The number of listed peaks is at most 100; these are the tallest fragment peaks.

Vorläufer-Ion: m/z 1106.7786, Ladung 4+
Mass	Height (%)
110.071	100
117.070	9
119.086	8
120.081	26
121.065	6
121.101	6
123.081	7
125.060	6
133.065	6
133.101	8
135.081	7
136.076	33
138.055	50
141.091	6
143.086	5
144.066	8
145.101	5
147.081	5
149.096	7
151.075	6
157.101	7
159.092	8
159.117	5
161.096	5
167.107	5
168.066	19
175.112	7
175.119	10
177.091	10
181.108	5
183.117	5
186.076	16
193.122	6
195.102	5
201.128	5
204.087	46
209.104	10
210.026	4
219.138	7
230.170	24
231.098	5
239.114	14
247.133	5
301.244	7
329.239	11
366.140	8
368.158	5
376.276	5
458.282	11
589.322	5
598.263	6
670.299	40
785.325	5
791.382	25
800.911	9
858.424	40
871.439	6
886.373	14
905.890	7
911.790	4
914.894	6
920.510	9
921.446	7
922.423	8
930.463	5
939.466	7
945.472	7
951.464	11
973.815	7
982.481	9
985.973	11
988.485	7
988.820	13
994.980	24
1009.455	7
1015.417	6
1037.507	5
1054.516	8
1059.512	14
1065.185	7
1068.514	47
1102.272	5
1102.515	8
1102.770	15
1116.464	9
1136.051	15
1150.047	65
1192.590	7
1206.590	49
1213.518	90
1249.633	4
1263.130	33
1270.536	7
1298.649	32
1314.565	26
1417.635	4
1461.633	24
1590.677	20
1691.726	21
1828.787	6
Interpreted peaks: y1 at 175.12, y5 at 670.30, y6 at 785.33, y7 at 886.37, y8 at 1015.42, y9 at 1116.46, y10 at 1213.52, y11 at 1314.57, y12 at 1461.63, y13 at 1590.68, y14 at 1691.73, y15 at 1828.79, y15^2+ at 914.89, b1 at 329.24, b2 at 458.28, b3 at 589.32, b5 at 791.38, b6 at 922.42, b7 at 1009.46, b10^2+ at 800.91, b11^2+ at 858.42, b12^2+ at 951.46, b13^2+ at 994.98, b14^2+ at 1068.51, b15^2+ at 1150.05, b16^2+ at 1206.59, b17^2+ at 1263.13, b18^2+ at 1298.65, b19^3+ at 911.79, b20^3+ at 945.47, b21^3+ at 988.49, b22^3+ at 1037.51, y10-H2O^2+ at 598.26, y15-H2O^2+ at 905.89, b13-H2O^2+ at 985.97, b14-H2O^2+ at 1059.51, a1 at 301.24, parent-H2O^4+ at 1102.27, parent-NH3^4+ at 1102.52, int. AH-CO at 181.11, int. AH at 209.10, int. TE at 231.10, int. HT at 239.11, int. HTE at 368.16, imm H at 110.07, imm F at 120.08, imm Y at 136.08, imm W at 159.09, tag ion at 230.17, b21^3+ M+1 at 988.82, parent-NH3^4+ M+1 at 1102.77
Assignment: (tmt)-VEMSDMSFSK(tmt)DWSFYILAHTEFTPTETDTYAC(cam)R, 99%
Chemical formula: C192[13C]8H293N43[15N]2O62S3
Calculated monoisotopic mass: 4423.0529 Da
Share of listed intensity explained: 70%
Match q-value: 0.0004
Source protein: Beta-2-microglobulin (B2m, P01887)
Protein positions: 69-101
Protein's organism: Mus musculus
Neutral mass: 4423.085 Da

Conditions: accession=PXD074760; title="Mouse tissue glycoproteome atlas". The sample was prepared from Mus musculus. Sample conditions: strain: C57BL/6N; material: small intestine; extract: glycopeptide enriched (ZIC-HILIC); sex: 5 male and 5 female mice plus pooled reference in one TMT set. The digest was prepared with trypsin. Mass spectrometer: Orbitrap Exploris 240. Fragmentation method: HCD.